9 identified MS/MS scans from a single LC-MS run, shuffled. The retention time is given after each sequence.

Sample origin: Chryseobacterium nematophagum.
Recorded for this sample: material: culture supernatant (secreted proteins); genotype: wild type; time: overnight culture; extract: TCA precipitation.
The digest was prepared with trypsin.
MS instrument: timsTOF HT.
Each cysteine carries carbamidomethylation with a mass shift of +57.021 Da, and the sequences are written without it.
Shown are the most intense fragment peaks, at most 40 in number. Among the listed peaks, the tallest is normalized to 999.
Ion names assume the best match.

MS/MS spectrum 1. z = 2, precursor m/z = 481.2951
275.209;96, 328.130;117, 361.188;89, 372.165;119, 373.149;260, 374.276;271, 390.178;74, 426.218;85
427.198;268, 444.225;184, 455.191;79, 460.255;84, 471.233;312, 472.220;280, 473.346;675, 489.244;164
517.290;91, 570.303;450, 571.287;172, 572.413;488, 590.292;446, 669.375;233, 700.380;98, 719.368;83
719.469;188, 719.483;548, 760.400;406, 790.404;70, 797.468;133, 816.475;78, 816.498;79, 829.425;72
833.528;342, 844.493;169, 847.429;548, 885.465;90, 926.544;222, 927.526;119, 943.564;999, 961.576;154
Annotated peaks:
- 275.209: y2
- 361.188: int NFV
- 372.165: b3-H2O
- 373.149: b3-NH3
- 374.276: y3
- 390.178: b3
- 460.255: int NFVV
- 471.233: b4-H2O
- 472.220: b4-NH3
- 473.346: y4
- 489.244: b4
- 570.303: b5-H2O
- 571.287: b5-NH3
- 572.413: y5
- 669.375: b6-H2O
- 719.483: y6
- 797.468: b7-H2O
- 816.498: y7-NH3
- 833.528: y7
Peptide call: QNFVVVKK
Match probability: 0.99
tR = 22.3 min

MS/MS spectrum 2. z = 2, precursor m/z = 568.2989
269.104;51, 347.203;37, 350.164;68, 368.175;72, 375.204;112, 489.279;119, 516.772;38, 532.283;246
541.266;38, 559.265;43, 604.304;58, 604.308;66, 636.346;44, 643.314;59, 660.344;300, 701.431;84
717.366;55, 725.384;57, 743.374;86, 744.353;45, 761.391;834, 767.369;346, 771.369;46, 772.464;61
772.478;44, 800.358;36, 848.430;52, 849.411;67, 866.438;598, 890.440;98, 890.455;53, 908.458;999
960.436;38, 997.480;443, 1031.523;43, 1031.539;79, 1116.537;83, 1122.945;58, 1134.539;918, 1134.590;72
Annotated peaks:
- 347.203: y3
- 375.204: b3
- 532.283: y5
- 604.308: b5
- 643.314: b6-H2O
- 660.344: y6
- 743.374: y7-H2O
- 761.391: y7
- 771.369: b7-H2O
- 890.455: y8-H2O
- 908.458: y8
Peptide call: NLFTQGQATR
Match probability: 0.99
tR = 27.5 min

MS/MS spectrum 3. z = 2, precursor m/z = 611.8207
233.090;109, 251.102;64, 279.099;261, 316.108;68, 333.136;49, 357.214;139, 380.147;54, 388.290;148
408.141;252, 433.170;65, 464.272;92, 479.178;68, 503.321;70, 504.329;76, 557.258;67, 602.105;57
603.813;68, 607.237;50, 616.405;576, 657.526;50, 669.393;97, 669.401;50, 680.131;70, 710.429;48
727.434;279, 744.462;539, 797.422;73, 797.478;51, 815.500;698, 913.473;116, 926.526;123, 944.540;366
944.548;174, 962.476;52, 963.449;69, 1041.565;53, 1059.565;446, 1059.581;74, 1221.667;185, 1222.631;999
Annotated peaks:
- 251.102: a2
- 279.099: b2
- 357.214: int LDK
- 380.147: a3
- 388.290: y3
- 408.141: b3
- 479.178: b4
- 503.321: y4
- 607.237: b5
- 616.405: y5
- 727.434: y6-NH3
- 744.462: y6
- 797.478: y7-H2O
- 815.500: y7
- 926.526: y8-H2O
- 944.540: y8
- 963.449: b8
- 1041.565: y9-H2O
- 1059.565: y9
- 1222.631: precursor
Peptide call: YDEAQLDKLK
Match probability: 0.99
tR = 27.0 min

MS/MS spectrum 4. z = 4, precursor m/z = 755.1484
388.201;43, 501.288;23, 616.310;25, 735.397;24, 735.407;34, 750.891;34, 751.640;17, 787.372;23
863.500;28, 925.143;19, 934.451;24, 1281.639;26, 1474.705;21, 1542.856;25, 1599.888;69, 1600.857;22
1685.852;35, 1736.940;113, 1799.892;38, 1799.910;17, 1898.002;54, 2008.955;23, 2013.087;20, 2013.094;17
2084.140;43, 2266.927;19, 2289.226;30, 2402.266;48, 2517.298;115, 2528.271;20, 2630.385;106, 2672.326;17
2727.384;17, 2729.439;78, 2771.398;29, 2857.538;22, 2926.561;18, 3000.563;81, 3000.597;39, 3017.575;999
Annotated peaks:
- 388.201: b3
- 501.288: b4
- 616.310: b5
- 735.407: y6
- 750.891: precursor-NH3++++
- 787.372: b7
- 863.500: y7
- 934.451: b8
- 1281.639: b11
- 1542.856: y13
- 1599.888: y14
- 1685.852: b15
- 1736.940: y15
- 1799.892: b16
- 2013.094: y17
- 2084.140: y18
- 2402.266: y21
- 2517.298: y22
- 2630.385: y23
- 2729.439: y24
- 2857.538: y25
- 3017.575: precursor
Peptide call: CKVIDNGFAIYHGPINQNLKFENVVK
Match probability: 0.99
tR = 42.9 min

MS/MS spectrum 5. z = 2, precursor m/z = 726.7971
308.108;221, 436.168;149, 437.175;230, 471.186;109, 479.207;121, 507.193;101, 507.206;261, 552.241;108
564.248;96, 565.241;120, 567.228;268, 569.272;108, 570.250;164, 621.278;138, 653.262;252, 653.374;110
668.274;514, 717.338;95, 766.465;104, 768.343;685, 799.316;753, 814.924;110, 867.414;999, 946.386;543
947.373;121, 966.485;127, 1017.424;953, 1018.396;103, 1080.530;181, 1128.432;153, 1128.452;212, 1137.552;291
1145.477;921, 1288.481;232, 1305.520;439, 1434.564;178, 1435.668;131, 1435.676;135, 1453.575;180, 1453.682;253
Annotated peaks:
- 308.108: b2
- 436.168: b3
- 479.207: a4
- 507.206: b4
- 564.248: y9-H2O++
- 567.228: y4
- 653.262: y10++
- 668.274: y5
- 799.316: y6
- 946.386: y7
- 1017.424: y8
- 1128.432: b9-H2O
- 1128.452: y9-NH3
- 1145.477: y9
- 1288.481: b10-H2O
- 1305.520: y10
Peptide call: FCQAFMTEMCK
Match probability: 0.99
tR = 37.7 min

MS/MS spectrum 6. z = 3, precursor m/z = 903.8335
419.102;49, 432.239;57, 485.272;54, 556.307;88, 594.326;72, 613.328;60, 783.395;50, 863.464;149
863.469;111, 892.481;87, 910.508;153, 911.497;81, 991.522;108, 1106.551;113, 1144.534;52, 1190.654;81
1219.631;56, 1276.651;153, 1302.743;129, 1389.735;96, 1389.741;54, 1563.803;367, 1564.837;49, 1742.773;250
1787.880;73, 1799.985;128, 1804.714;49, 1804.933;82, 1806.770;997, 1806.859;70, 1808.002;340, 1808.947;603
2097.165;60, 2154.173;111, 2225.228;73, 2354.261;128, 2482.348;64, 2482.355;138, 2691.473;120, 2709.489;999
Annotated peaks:
- 432.239: y8++
- 485.272: b4
- 556.307: b5
- 594.326: y5
- 613.328: b6
- 863.464: y8
- 892.481: b9-H2O
- 910.508: b9
- 991.522: y10
- 1106.551: y11
- 1190.654: b12-NH3
- 1219.631: y12
- 1276.651: y13
- 1302.743: b13-H2O
- 1389.735: y14
- 1799.985: y18
- 2097.165: y21
- 2154.173: y22
- 2225.228: y23
- 2354.261: y24
- 2482.355: y25
- 2709.489: precursor
Peptide call: NLKEAGPSIPVTILGLDGAPTAGDKFK
Match probability: 0.99
tR = 48.5 min

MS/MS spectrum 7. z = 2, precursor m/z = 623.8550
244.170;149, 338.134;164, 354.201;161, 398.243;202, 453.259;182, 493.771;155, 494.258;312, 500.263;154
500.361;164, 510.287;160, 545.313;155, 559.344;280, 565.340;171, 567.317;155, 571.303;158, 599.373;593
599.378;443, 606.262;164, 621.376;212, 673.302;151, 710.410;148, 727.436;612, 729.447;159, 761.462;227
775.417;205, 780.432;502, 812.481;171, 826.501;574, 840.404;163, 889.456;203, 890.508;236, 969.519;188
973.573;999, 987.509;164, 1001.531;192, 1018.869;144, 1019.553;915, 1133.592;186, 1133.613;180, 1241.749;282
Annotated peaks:
- 599.378: y5
- 710.410: y6-NH3
- 727.436: y6
- 826.501: y7
- 973.573: y8
- 987.509: b8
- 1133.613: y9
Peptide call: LCFVQPELLK
Match probability: 0.90
tR = 46.8 min

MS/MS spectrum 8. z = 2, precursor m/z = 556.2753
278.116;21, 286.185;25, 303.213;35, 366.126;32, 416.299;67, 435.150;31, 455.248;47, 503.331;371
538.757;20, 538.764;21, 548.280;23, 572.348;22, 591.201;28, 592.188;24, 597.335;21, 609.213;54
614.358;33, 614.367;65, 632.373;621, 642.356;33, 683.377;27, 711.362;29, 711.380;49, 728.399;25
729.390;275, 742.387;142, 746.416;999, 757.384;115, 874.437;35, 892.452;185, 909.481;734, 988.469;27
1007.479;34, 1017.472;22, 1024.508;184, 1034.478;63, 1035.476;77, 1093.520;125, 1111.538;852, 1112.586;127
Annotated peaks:
- 278.116: int YN
- 286.185: y2-NH3
- 303.213: y2
- 366.126: b3
- 416.299: y3
- 455.248: y7++
- 503.331: y4
- 591.201: b5-H2O
- 592.188: b5-NH3
- 609.213: b5
- 614.358: y5-H2O
- 632.373: y5
- 728.399: y6-H2O
- 729.390: y6-NH3
- 746.416: y6
- 892.452: y7-NH3
- 909.481: y7
- 1007.479: y8-NH3
- 1024.508: y8
- 1111.538: precursor
Peptide call: SDYNESLKR
Match probability: 0.99
tR = 18.5 min

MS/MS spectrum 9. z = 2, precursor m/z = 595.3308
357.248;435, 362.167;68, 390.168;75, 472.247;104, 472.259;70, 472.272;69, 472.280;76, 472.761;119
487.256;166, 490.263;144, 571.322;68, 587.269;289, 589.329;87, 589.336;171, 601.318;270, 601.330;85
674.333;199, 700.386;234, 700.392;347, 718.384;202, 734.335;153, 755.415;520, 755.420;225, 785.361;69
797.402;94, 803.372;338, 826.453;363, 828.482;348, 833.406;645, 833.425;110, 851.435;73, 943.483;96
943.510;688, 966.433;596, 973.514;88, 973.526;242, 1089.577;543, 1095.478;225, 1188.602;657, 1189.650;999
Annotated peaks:
- 357.248: y3
- 362.167: b3
- 472.259: y8++
- 472.280: y4
- 490.263: b4
- 571.322: b5-H2O
- 589.336: b5
- 601.318: y5
- 700.386: y6
- 718.384: b6
- 828.482: y7
- 833.406: b7
- 943.510: y8
- 1189.650: precursor
Peptide call: VFDKVEDPIK
Match probability: 0.99
tR = 30.4 min